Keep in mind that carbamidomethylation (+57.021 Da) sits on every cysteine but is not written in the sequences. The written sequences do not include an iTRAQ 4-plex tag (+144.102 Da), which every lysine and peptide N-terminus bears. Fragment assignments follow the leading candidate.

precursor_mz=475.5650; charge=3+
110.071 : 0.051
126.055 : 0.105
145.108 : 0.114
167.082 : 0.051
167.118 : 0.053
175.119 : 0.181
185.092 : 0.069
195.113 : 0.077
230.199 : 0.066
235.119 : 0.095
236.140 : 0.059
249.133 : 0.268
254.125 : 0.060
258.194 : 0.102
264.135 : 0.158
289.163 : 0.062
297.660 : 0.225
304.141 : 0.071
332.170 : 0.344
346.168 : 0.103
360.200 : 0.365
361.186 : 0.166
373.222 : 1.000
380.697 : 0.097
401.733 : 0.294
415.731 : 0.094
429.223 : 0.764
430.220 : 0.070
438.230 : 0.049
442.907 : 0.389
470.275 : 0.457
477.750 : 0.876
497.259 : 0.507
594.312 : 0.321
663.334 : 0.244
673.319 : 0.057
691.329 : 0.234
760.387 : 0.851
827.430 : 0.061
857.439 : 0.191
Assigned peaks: [(175.119, "y1 +R"), (289.163, "y2 +N"), (360.200, "y3 +A"), (497.259, "y4 +H"), (249.133, "y4^2"), (594.312, "y5 +P"), (297.660, "y5^2"), (258.194, "b1 +L"), (373.222, "b2 +D"), (470.275, "b3 +P"), (663.334, "y6-H3PO4"), (332.170, "y6-H3PO4^2"), (760.387, "y7-H3PO4"), (380.697, "y7-H3PO4^2"), (857.439, "y8-H3PO4"), (429.223, "y8-H3PO4^2"), (477.750, "y9-H3PO4^2"), (230.199, "a1"), (442.907, "p-H3PO4^3"), (167.118, "internal PP-CO"), (195.113, "internal PP"), (235.119, "internal PH"), (110.071, "imm(H)"), (145.108, "intact tag")]
Possible identities:
1. LDPPPS(+79.97)PHANR (confidence 99%)
PTMs: phosphorylation on S6 | Calculated mass: 1423.6731 Da | Precursor error: +0.0 ppm | Explained intensity: 82% | Observed mass: 1423.673 Da

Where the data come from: The analysed material came from Homo sapiens. The sample: strain: HCT116; material: cells; extract: IMAC phosphopeptide enrichment; itraq mix: metastatic clone (116, 117) and non-metastatic parent clone (114, 115). Protein cleavage by trypsin. What were the spectra measured on? LTQ Orbitrap Velos.